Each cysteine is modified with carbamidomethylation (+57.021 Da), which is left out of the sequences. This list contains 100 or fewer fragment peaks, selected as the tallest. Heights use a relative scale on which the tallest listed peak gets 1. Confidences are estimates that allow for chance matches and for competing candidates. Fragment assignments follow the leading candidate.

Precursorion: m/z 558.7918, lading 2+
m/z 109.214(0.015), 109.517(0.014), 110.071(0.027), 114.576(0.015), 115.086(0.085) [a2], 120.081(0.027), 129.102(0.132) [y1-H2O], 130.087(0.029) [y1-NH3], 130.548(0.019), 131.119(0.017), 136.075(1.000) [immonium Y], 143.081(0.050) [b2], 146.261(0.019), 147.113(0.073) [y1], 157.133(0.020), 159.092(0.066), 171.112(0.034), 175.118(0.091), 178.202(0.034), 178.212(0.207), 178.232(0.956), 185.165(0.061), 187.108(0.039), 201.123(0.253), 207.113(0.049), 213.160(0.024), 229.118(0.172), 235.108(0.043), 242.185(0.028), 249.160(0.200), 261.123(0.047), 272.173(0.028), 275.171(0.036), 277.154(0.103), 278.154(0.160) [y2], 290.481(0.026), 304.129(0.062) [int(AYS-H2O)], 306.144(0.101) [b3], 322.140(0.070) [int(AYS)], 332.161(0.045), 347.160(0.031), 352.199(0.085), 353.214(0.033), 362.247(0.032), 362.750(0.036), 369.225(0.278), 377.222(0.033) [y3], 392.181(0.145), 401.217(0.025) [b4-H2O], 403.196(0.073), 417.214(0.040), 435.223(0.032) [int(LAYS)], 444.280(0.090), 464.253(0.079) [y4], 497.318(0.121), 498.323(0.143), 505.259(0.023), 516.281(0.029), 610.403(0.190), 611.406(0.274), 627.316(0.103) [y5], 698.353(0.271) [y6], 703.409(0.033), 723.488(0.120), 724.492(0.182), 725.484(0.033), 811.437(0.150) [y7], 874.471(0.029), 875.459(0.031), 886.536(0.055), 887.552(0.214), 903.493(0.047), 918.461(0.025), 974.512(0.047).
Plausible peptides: {"AAYLAYSVMK": "confident, 99%"}
Calculated mass: 1115.5685 Da
Mass error: +0.5 ppm
Intensity explained: 32%
Order not fixed by the main ion series: none
Another precursor seems to contribute: DIYLLKPPR, 2+, precursor 557.83. Ions: y1 at 175.12, b2 at 229.12, y2 at 272.17, y3 at 369.23, b3 at 392.18, y4 at 497.32, y5 at 610.40, y6 at 723.49

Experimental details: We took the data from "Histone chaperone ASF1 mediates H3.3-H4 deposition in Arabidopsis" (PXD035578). Organism: Arabidopsis thaliana. Conditions of this sample: strain: Col-0; method: IP-MS, 140 min gradient, Orbitrap. Proteins were subjected to digestion with trypsin. The data were collected using HCD fragmentation.